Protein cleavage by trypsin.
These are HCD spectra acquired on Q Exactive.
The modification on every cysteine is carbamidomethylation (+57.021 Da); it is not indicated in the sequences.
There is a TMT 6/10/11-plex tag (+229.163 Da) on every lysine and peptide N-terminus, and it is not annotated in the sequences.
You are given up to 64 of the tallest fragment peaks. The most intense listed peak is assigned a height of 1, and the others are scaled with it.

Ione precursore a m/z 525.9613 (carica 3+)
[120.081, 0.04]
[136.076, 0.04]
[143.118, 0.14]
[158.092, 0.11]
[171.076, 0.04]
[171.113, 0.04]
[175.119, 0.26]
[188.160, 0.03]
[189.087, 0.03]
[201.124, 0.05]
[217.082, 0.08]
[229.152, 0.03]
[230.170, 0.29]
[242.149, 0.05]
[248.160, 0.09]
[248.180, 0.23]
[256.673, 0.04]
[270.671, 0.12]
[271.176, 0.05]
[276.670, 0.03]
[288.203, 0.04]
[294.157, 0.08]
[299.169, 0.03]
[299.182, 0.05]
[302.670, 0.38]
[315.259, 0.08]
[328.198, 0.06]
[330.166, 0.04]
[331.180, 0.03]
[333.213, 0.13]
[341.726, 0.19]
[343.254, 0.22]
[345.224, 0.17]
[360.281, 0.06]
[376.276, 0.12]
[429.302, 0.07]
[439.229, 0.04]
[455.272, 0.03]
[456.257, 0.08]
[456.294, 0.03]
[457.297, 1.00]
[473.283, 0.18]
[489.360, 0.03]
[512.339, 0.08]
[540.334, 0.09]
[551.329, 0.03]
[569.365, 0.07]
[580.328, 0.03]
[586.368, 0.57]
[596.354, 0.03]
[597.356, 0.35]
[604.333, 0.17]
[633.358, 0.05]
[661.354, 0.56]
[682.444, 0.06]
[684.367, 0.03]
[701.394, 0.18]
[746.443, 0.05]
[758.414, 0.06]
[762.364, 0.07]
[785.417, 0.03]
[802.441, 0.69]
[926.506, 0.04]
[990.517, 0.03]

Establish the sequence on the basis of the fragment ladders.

In neutral form, the 3+ precursor at m/z 525.9613 has a mass of 1574.862 Da.

Reading from the C-terminal end, the y series starts at water plus a proton (19.018):
y1 175.119: +156.101 = R
y2 288.203: +113.084 = L/I
y3 345.224: +57.021 = G
y4 473.283: +128.059 = Q
y5 586.368: +113.085 = L/I
y6 701.394: +115.026 = D
y7 802.441: +101.047 = T
Intact peptide (MH+) less the final y ion: 773.43 = a gap, left open

b fragments, read from the N-terminus, starting with one proton (1.007):
b1 343.254: +342.247 = L/I with the terminal +229.16
b2 457.297: +114.043 = N
b3 604.333: +147.036 = M(+15.99)
b4 661.354: +57.021 = G
b? 990.517: +329.163 = a gap, left open

Given the precursor mass, the b ion at 661.354 and the y ion at 802.441 break bonds that are 113.08 apart: L/I

The peptide matched here is LNM[Oxidation]GITDLQGLR; its mass is calculated as 1574.865 Da. These steps cannot tell L from I.

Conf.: 99%
Fragment matches:
143.118: internal-GI-CO
158.092: y1-NH3
171.113: internal-GI
175.119: y1
189.087: internal-TD-CO
217.082: internal-TD
230.170: cleaved tag
242.149: internal-LQ
271.176: y2-NH3
288.203: y2
299.169: internal-LQG
315.259: a1
328.198: y3-NH3
330.166: internal-ITD
343.254: b1
345.224: y3
429.302: a2
455.272: y4-H2O
456.257: y4-NH3
457.297: b2
473.283: y4
540.334: b3-CH4SO
586.368: y5
597.356: b4-CH4SO
604.333: b3
633.358: a4
661.354: b4
684.367: y6-NH3
701.394: y6
785.417: y7-NH3
802.441: y7
990.517: b7